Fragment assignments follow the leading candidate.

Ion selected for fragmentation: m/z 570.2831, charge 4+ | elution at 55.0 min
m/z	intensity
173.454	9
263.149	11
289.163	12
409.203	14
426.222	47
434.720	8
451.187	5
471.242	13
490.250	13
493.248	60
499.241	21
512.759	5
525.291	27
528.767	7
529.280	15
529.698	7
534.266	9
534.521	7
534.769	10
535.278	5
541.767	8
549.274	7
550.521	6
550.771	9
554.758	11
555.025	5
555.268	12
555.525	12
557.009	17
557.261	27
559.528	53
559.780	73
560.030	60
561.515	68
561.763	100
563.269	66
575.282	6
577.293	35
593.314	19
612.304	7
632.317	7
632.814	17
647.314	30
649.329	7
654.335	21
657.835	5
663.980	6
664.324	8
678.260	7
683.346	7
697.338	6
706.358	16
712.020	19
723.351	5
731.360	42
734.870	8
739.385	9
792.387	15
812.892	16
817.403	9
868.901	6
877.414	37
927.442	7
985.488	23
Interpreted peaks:
mz,ion
289.163,y2 +NR
426.222,y3 +H
525.291,y4 +V
263.149,y4++
654.335,y5 +E
817.403,y6 +Y
409.203,y6++
985.488,y8 +PA
493.248,y8++
528.767,y9++ +A
577.293,y10++ +P
649.329,y16+++
712.020,y18+++ +ST
534.266,y18++++
739.385,b6
434.720,b7++ +E
499.241,b8++ +E
563.269,b9++ +Q
647.314,b11++ +PA
731.360,b13++ +PA
812.892,b14++ +Y
877.414,b15++ +E
632.317,y11-H2O++
632.814,y11-NH3++
554.758,b9-NH3++
868.901,b15-NH3++
534.521,y18++++ iso1
534.769,y18++++ iso2
Plausible peptides: {"(+43.01)-TSTLRHEEQPAPAYEVHNR": "70%"}

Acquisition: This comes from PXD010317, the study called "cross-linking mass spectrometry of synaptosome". The sample was sourced from Mus musculus. Experimental condition: run type: fraction series; strain: C57BL/6; material: cerebellum; extract: synaptosome fraction; treatment: DSSO cross-linking; fraction: SCX fraction 19. Cleaved with trypsin. Instrument = LTQ Orbitrap Elite; fragmentation = CID.